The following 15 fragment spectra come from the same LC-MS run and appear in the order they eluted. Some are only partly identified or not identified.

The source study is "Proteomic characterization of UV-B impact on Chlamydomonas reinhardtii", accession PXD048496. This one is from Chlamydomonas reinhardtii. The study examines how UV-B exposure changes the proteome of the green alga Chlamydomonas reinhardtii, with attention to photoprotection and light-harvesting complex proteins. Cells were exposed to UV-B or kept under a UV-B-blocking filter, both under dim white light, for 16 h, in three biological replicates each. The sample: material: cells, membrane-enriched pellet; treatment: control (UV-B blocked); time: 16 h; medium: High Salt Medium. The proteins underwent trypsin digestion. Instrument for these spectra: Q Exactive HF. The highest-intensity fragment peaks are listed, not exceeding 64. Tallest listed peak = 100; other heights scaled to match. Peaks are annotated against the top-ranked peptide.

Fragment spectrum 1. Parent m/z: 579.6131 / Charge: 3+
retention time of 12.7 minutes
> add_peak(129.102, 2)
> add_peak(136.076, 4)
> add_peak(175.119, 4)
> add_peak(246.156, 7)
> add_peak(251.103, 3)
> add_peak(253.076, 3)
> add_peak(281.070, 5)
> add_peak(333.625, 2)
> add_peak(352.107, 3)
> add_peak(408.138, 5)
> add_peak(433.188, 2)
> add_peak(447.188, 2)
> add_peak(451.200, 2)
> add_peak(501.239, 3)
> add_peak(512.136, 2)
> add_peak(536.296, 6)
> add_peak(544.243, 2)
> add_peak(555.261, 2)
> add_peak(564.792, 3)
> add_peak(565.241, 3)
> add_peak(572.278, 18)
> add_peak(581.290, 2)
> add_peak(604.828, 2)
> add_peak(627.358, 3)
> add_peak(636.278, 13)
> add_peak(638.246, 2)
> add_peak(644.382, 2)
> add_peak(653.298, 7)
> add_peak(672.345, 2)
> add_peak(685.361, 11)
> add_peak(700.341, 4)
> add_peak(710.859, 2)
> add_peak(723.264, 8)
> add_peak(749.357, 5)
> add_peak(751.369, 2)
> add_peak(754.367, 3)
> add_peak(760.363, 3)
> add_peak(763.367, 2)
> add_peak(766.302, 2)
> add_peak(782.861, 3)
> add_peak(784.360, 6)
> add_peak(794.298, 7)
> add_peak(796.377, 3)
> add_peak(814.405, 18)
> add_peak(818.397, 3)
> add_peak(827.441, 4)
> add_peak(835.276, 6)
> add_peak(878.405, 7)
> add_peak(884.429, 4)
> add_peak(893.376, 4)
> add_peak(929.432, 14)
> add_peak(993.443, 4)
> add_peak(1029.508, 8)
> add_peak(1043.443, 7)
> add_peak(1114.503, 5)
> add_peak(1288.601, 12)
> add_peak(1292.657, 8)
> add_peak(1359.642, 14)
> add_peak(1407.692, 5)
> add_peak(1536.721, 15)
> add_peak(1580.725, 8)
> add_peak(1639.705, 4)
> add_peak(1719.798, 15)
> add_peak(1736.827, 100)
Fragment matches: y1 +R (175.12), y5 (644.38), y10²⁺ (536.30), y11²⁺ +H (604.83), y13²⁺ +DN[-17.0265] (710.86), b5²⁺ (333.63), b6 +G (723.26), b7 +A (794.30), b8 +V (893.38), b8²⁺ (447.19), y5-NH3 (627.36), y7-NH3 (827.44), a7 (766.30), parent (1736.83)
Call: C[+57.0215]RDN[-17.0265]HGAVAEEALRR
Conf.: low

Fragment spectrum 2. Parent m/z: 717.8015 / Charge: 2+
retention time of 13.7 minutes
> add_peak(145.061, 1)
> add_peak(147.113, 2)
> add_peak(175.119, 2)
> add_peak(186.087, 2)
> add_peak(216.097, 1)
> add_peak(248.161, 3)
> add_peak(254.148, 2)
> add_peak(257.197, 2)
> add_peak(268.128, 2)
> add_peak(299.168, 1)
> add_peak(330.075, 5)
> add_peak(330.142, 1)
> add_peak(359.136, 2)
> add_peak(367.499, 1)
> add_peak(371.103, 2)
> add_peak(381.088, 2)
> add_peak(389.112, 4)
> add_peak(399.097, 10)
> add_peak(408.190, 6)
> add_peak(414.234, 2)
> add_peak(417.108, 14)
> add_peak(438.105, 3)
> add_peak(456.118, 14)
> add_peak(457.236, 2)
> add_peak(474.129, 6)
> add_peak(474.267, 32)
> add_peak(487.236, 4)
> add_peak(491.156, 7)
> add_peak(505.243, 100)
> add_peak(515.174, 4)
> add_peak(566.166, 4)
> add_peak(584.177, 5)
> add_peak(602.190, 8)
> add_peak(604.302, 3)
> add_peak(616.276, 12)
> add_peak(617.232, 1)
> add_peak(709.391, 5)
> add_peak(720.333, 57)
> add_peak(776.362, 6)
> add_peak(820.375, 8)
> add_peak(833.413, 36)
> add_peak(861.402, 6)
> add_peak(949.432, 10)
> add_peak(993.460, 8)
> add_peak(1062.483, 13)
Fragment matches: y1 +K (147.11), y2 +T (248.16), y3 +C[+57.0215] (408.19), y4 +P (505.24), y6 +SQ (720.33), y7 +I (833.41), b3 +C[+39.9949]EG (330.08), b4 +S (417.11), b5 +G (474.13), b6 +Q (602.19), y4-H2O (487.24), y5-NH3 (616.28), b4-H2O (399.10), b5-H2O (456.12), b6-H2O (584.18), a4 (389.11), internal GS (145.06), internal GQ (186.09), internal SQ (216.10), internal GSGQ (330.14), internal PC[+57.0215]T (359.14)
Call: C[+39.9949]EGSGQISQPC[+57.0215]TK
Conf.: moderate

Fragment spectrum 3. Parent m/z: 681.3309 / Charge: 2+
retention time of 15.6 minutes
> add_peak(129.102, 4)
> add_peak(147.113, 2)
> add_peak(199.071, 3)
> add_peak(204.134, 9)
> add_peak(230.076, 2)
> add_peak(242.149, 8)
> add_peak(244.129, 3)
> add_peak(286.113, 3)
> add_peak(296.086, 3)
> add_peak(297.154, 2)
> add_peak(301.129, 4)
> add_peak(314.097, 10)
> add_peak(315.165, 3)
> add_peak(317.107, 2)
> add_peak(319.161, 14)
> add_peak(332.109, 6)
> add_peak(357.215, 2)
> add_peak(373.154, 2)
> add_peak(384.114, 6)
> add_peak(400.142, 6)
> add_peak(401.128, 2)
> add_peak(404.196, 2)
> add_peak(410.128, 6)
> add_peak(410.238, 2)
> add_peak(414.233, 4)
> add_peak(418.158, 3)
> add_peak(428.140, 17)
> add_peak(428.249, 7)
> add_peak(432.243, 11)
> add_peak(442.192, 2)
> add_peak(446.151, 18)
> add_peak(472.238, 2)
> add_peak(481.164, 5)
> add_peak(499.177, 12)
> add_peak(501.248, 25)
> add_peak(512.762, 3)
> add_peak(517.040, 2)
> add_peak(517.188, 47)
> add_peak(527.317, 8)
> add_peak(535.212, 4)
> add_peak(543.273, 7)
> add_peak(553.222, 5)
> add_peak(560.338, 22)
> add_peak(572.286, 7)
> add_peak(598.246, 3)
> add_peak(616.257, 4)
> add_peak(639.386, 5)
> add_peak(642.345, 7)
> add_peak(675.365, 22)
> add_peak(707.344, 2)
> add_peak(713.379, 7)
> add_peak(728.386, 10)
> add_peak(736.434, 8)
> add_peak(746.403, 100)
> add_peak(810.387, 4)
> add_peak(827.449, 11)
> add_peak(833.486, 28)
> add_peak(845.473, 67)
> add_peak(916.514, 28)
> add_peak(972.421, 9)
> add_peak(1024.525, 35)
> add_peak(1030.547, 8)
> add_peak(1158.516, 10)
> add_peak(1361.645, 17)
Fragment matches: y1 +K (147.11), y2 +G (204.13), y3 +D (319.16), y4 +I (432.24), y5 +K (560.34), y6 +D (675.37), y7 +A (746.40), y8 +V (845.47), y9 +A (916.51), y10 +N (1030.55), b3 +[+27.9949]-TSD (332.11), b4 +N (446.15), b5 +A (517.19), b6 +V (616.26), b11 (1158.52), y1-H2O (129.10), y4-H2O (414.23), y7-H2O (728.39), b2-H2O (199.07), b3-H2O (314.10), b4-H2O (428.14), b5-H2O (499.18), b6-H2O (598.25), a4 (418.16), parent (1361.65), internal DN (230.08), internal AVA (242.15), internal DK (244.13), internal ADK (315.17), internal SDN (317.11), internal DKI (357.22), internal ADKI (428.25), internal DKID (472.24)
Call: [+27.9949]-TSDNAVADKIDGK
Conf.: high
Calculated mass: 1360.6470 Da

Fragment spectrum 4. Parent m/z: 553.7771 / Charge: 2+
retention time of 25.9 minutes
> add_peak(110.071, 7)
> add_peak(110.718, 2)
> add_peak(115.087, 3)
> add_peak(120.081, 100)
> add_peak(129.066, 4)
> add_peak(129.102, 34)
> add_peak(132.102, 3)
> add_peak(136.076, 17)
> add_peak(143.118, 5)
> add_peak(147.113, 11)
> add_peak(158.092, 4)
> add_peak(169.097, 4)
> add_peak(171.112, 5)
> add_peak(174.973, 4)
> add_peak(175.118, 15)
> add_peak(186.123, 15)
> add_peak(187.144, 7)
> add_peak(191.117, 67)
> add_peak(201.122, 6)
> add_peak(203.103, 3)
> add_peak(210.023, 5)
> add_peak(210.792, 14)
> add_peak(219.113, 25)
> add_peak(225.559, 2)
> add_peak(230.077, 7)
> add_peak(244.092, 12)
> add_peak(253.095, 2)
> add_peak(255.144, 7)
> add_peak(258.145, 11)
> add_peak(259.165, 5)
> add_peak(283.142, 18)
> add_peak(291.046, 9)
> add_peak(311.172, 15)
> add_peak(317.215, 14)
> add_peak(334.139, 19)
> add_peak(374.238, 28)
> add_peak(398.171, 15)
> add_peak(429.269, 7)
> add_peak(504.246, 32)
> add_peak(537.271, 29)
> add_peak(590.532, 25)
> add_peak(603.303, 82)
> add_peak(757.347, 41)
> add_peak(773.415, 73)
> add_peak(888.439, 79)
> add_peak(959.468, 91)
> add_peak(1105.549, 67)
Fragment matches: y1 +L (132.10), y3 +KG (317.22), y4 +G (374.24), y6 +NN[+0.9840] (603.30), y8 +GL (773.42), y9 +D (888.44), y10 +A (959.47), b2 +FA (219.11), b3 +D (334.14), b5 +GL (504.25), y2-H2O (171.11), a2 (191.12), internal GK (186.12), internal NN[+0.9840] (230.08), internal ADG (244.09), immonium F (120.08)
Call: FADGLNN[+0.9840]GKGL
Conf.: high
Close rivals: FADGLN[+0.9840]NGKGL - very low
The doubt is over which residue is modified.
Calculated mass: 1105.5404 Da

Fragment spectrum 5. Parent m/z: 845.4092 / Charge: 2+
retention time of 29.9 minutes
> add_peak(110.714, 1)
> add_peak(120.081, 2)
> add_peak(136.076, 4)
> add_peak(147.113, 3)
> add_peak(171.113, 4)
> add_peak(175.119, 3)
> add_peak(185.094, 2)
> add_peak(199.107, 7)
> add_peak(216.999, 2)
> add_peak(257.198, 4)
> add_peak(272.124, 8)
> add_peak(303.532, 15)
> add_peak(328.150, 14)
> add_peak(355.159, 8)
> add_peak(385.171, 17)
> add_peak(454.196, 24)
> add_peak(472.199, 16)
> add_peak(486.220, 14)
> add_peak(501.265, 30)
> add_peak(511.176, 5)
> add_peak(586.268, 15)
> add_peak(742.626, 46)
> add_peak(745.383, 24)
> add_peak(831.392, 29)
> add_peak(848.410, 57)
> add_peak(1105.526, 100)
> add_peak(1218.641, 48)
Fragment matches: y1 +K (147.11), y10 (1105.53), y11 +L (1218.64), b2 +[+27.9949]-GL (199.11), b3 +E (328.15), b4 +G (385.17), b5 +S (472.20), b5-H2O (454.20), a2 (171.11)
Call: [+27.9949]-GLEGSLSADEAKEVEK
Conf.: low

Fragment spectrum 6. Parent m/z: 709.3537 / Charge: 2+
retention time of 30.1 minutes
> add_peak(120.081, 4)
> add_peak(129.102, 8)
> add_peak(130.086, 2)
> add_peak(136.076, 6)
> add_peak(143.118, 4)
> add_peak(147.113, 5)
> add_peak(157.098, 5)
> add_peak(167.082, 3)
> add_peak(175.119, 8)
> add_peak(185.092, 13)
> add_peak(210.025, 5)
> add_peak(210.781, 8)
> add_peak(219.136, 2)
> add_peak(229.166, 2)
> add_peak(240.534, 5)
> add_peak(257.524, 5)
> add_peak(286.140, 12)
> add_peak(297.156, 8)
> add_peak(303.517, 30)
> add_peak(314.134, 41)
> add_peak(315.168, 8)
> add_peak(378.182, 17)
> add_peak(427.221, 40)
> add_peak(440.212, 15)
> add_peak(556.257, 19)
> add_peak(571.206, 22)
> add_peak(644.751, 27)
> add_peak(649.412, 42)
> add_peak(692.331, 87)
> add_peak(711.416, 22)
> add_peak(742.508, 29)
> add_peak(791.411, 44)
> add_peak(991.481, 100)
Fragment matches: y1 +K (147.11), y3 +C[+57.0215]A (378.18), y7 (692.33), y8 +V (791.41), y10 +EA (991.48), b2 +[+42.0106]-AA (185.09), b3 +E (314.13), b4 +L (427.22), b5 +E (556.26), y1-H2O (129.10), y1-NH3 (130.09), b2-H2O (167.08), a2 (157.10), a3 (286.14), internal AVGS (315.17)
Call: [+42.0106]-AAELEAVGSAVC[+57.0215]AK
Conf.: high
Calculated mass: 1416.6919 Da

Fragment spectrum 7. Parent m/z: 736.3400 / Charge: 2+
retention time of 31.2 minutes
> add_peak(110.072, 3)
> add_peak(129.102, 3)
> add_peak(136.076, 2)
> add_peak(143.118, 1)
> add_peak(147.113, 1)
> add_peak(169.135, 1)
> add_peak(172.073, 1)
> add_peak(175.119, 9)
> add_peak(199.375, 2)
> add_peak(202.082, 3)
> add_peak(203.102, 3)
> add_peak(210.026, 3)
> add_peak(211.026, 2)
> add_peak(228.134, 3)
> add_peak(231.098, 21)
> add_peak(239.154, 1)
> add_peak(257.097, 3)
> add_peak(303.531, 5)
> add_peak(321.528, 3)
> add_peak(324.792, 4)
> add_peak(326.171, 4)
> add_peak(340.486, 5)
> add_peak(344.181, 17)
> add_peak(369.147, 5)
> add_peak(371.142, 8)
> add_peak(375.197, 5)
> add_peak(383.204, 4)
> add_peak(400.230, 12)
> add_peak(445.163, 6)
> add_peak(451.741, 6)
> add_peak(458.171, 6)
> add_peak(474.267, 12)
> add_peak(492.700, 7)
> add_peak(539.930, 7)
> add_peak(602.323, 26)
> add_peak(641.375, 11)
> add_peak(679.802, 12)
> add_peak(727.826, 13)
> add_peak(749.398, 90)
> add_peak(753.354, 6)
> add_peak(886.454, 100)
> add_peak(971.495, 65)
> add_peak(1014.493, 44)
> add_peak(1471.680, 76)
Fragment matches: y1 +R (175.12), y3 +AE (375.20), y4 +V (474.27), y5 +Q (602.32), y6 +F (749.40), y7 +H (886.45), y8 +Q (1014.49), b2 +C[+39.9949]L (257.10), b3 +N (371.14), b4 +S (458.17), parent-NH3²⁺ (727.83), parent (1471.68), internal NS (202.08), internal LN (228.13), immonium H (110.07)
Call: C[+39.9949]LNSQHFQVAER
Conf.: moderate

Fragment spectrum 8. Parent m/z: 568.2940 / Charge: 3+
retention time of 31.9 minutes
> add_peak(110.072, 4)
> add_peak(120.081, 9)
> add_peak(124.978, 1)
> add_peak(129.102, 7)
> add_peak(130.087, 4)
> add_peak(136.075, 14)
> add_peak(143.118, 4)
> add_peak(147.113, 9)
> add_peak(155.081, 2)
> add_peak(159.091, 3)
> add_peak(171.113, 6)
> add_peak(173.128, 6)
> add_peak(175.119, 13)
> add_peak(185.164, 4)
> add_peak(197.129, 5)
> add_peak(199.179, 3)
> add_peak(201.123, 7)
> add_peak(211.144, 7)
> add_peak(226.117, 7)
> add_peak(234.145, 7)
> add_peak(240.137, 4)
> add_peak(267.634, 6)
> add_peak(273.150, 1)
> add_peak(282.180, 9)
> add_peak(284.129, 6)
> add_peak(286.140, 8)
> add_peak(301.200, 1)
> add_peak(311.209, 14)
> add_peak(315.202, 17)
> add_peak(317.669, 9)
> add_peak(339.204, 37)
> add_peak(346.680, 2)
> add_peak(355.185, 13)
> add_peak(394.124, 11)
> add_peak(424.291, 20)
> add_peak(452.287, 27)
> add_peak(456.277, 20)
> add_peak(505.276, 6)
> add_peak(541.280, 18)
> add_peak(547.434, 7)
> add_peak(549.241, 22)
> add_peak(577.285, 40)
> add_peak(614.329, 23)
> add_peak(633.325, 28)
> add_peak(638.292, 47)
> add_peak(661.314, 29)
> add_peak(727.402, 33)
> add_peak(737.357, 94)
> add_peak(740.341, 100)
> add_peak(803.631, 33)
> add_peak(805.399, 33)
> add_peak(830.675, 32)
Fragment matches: y1 +K (147.11), y2 +S (234.15), y5 +DDL (577.29), y6 +Y (740.34), b5²⁺ (284.13), b6 +A (638.29), b7 +V (737.36), y1-H2O (129.10), y1-NH3 (130.09), b5-H2O (549.24), internal YDD (394.12), immonium H (110.07), immonium Y (136.08)
Call: [+27.9949]-DTGKHAVIIYDDLSK
Conf.: high
Calculated mass: 1701.8574 Da

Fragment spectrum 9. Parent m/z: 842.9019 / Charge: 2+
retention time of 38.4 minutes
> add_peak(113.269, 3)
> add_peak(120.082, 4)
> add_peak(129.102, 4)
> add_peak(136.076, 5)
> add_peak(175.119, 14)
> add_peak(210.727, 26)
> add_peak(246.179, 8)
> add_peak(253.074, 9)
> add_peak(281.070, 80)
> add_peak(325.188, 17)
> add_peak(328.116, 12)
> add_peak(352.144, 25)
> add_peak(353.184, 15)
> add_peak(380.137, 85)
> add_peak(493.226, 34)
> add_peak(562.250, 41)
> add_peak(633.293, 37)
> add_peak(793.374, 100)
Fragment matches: y7 (793.37), b2 +C[+39.9949]H (281.07), b3 +V (380.14), b4 +I (493.23), y1-H2O (129.10), b5-H2O (562.25), b6-H2O (633.29), a2 (253.07), a3 (352.14), internal PDD (328.12), immonium Y (136.08)
Call: C[+39.9949]HVISAVAAPDDVYGK
Conf.: low

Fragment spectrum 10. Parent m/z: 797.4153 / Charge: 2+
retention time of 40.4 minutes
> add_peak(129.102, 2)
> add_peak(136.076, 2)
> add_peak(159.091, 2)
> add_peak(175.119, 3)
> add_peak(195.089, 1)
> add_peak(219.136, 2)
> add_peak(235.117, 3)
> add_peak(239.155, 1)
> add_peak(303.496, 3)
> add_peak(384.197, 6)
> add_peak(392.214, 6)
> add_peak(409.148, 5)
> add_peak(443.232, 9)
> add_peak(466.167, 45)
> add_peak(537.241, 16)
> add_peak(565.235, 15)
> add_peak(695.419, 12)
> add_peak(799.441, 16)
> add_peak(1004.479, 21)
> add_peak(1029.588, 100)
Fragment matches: y4 (392.21), y10 (1029.59), b3 +[+27.9949]-DQH (409.15), b4 +G (466.17), b5 +V (565.24), y1-H2O (129.10), a5 (537.24), internal HG (195.09)
Call: [+27.9949]-DQHGVPLINTVTGSK
Conf.: very low

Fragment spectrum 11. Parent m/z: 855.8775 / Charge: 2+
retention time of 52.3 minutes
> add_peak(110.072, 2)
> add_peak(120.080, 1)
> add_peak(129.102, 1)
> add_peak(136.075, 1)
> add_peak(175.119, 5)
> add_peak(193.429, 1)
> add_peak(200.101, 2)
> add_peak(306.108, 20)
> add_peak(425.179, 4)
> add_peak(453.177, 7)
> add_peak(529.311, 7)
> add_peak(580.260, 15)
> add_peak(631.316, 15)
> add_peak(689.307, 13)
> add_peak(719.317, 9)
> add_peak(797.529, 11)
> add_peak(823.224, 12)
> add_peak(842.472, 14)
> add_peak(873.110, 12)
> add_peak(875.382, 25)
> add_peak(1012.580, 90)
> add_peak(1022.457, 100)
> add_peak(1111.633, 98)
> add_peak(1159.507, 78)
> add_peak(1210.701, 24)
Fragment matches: y1 +R (175.12), y6 (631.32), y8 +ED (875.38), y9 +F (1022.46), y10 +H (1159.51), y10²⁺ (580.26), b3 +[+27.9949]-GYG (306.11), b4 +F (453.18), b6 +VH (689.31), a4 (425.18), internal QA (200.10), immonium H (110.07), immonium F (120.08), immonium Y (136.08)
Call: [+27.9949]-GYGFVHFEDQAAADR
Conf.: high
Calculated mass: 1709.7434 Da

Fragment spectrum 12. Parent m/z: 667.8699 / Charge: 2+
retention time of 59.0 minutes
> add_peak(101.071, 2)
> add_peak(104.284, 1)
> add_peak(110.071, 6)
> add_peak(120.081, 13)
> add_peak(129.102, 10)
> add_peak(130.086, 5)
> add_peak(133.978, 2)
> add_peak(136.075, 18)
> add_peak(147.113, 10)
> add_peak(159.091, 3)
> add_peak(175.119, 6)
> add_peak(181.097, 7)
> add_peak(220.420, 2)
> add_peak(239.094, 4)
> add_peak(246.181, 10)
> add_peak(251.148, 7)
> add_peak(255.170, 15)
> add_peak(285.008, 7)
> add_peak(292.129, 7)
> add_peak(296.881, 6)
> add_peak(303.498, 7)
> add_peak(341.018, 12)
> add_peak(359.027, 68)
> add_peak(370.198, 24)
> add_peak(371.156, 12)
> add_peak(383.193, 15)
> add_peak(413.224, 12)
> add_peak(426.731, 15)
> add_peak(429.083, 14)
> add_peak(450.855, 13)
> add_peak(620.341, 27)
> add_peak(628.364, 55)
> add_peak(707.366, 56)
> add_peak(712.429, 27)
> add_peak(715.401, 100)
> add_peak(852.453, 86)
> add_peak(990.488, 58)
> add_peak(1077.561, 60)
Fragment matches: y1 +K (147.11), y2 +V (246.18), y6 (628.36), y7 +S (715.40), y8 +H (852.45), y8²⁺ (426.73), b2 +[+27.9949]-LI (255.17), b3 +D (370.20), b5 +LH (620.34), b6 +S (707.37), b9 +PAD (990.49), y1-H2O (129.10), y1-NH3 (130.09), internal LH (251.15), internal SPAD (371.16), internal PADV (383.19), immonium H (110.07)
Call: [+27.9949]-LIDLHSPADVVK
Conf.: high
Calculated mass: 1333.7242 Da

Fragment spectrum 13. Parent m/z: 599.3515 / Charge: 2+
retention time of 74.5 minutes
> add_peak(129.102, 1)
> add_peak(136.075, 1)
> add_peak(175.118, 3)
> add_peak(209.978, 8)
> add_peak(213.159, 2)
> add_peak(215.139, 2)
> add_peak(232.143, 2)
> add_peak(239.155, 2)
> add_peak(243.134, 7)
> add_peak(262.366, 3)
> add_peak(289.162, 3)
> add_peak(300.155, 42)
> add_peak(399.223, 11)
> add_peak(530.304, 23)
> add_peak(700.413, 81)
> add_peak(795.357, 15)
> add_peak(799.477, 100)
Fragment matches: y1 +R (175.12), y2 +G (232.14), y3 +G (289.16), y6 +GAI (530.30), y8 +GL (700.41), y9 +V (799.48), b2 +[+27.9949]-TL (243.13), b3 +G (300.16), b4 +V (399.22), a2 (215.14)
Call: [+27.9949]-TLGVVGLGAIGGR
Conf.: high
Calculated mass: 1196.6877 Da

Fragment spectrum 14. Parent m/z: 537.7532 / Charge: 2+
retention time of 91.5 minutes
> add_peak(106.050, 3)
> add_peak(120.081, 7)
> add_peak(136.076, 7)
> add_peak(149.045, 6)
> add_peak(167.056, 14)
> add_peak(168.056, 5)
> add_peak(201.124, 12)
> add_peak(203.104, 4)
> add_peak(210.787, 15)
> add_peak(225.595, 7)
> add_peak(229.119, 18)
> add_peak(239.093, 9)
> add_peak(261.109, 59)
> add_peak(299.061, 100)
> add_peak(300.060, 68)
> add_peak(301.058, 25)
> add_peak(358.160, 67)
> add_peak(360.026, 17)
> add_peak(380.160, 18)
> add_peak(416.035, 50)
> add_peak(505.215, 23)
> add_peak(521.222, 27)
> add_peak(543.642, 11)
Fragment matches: y1 +S (106.05), b2 +[+27.9949]-SL (229.12), b3 +E (358.16), b4 +Y (521.22), a2 (201.12), immonium F (120.08), immonium Y (136.08)
Call: [+27.9949]-SLEYFSTLS
Conf.: high
Calculated mass: 1073.4917 Da

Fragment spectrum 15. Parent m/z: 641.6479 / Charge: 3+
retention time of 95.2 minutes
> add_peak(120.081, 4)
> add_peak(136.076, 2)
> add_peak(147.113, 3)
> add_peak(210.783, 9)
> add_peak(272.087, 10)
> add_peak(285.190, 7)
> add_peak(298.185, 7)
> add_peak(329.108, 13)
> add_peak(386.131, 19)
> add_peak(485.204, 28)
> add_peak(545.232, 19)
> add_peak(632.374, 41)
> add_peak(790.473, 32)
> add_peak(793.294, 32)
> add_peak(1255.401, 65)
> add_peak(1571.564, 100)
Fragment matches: y1 +K (147.11), y6 (632.37), b3 +[+27.9949]-GDA (272.09), b4 +G (329.11), b5 +G (386.13), b6 +V (485.20), internal PGGAFD (545.23), immonium F (120.08), immonium Y (136.08)
Call: [+27.9949]-GDAGGVVYPGGAFDPLGFAK
Conf.: low